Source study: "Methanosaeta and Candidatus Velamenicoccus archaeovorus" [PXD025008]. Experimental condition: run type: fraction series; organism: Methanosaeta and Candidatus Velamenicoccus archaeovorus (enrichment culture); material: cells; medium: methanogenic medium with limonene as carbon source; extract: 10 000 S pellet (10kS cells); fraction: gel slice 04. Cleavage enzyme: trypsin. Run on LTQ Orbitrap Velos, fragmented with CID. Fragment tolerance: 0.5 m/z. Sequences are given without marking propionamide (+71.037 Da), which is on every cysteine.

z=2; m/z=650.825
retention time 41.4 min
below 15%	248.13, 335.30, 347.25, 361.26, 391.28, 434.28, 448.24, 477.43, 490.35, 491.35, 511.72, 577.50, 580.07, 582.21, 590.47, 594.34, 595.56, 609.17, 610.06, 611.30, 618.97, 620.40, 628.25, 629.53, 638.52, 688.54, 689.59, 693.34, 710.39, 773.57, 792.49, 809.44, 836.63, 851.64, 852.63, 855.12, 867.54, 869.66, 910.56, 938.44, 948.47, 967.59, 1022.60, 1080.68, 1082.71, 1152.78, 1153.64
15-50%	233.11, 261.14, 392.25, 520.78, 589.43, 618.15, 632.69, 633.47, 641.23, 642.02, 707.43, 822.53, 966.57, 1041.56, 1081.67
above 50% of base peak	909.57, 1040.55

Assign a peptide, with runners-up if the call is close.
FLMSDSSVVSTK
Chance of being right: 99%
Lower-ranked matches: -

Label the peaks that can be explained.
233.11: a2
248.13: y2
261.14: b2
335.30: y3
392.25: b3
434.28: y4
520.78: y10^2
594.34: b5
620.40: y6
642.02: precursor-18^2
707.43: y7
822.53: y8
867.54: b8
909.57: y9
910.56: y9 M+1
948.47: b9-18
966.57: b9
967.59: b9 M+1
1022.60: y10-18
1040.55: y10
1041.56: y10 M+1
1153.64: y11